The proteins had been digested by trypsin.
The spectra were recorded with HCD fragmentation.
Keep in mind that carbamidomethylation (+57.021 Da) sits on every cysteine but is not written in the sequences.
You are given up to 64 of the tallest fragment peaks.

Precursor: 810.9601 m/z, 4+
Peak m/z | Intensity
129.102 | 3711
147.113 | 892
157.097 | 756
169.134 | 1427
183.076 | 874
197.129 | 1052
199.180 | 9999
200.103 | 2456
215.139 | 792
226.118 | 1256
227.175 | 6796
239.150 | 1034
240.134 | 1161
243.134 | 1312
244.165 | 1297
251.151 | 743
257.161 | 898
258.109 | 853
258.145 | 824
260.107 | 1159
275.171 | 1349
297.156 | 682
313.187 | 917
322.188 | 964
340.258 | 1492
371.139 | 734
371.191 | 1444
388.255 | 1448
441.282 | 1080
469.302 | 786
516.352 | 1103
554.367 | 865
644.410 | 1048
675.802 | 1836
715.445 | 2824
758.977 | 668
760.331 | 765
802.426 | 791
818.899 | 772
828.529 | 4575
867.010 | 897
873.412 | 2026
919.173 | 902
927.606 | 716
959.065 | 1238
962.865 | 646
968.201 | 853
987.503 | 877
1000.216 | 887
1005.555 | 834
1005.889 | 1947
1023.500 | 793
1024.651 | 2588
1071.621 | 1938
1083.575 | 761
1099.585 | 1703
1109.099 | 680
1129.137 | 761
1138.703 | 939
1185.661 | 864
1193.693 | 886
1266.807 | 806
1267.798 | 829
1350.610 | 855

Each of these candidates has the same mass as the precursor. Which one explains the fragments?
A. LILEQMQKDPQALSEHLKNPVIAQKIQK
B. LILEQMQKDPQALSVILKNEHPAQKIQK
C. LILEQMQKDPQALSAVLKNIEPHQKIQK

LILEQMQKDPQALSEHLKNPVIAQKIQK, labeled A. How many b and y ions match? 23 for A, 16 for B and 14 for C.

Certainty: 99%
Assignments: {"y1-H2O": 129.102, "y1": 147.113, "int(PV-CO)": 169.134, "int(PV)": 197.129, "a2": 199.180, "int(QA)": 200.103, "int(LE-CO)": 215.139, "int(PQ)": 226.118, "b2": 227.175, "y6 3+": 239.150, "int(LE)": 243.134, "int(HL)": 251.151, "y2-H2O": 257.161, "int(EQ)": 258.109, "y2-NH3": 258.145, "int(QM)": 260.107, "y2": 275.171, "int(PQA)": 297.156, "int(QAL)": 313.187, "b3": 340.258, "int(LEQ)": 371.191, "y3": 388.255, "int(IAQK)": 441.282, "b4": 469.302, "y4": 516.352, "y5": 644.410, "y6": 715.445, "y13 2+": 758.977, "y7": 828.529, "y15 2+": 867.010, "y8": 927.606, "y17 2+": 959.065, "y26 3+": 1005.555, "y26 3+ iso1": 1005.889, "y9": 1024.651, "y19 2+": 1071.621, "b9": 1099.585, "b19 2+": 1109.099, "y20 2+": 1129.137, "y10": 1138.703, "y11": 1266.807}